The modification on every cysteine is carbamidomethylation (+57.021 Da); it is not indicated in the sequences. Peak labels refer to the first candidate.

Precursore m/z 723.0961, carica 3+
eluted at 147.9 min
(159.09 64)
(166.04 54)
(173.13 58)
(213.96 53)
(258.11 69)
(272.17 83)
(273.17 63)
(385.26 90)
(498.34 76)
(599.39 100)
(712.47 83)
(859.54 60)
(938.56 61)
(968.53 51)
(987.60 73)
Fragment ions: 272.17 [y2+ +PR], 385.26 [y3+ +L], 498.34 [y4+ +I], 599.39 [y5+ +T], 712.47 [y6+ +L], 859.54 [y7+ +F], 987.60 [y8+ +Q], 258.11 [b2+ +EQ], 938.56 [b8+]
Likeliest peptide: EQILELLVLEQFLTILPR
P(correct): 99%
Other possibilities: none
Modified residues: none | Intensity explained: 67% | Precursor neutral mass: 2166.266 Da

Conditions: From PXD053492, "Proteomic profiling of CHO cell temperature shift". Sample: Cricetulus griseus. Experimental condition: strain: CHO-K1 (monoclonal antibody producing); material: cells; medium: SFM-II; treatment: 37 °C (no shift). Proteolysis: trypsin. Instrument: Orbitrap Eclipse, HCD.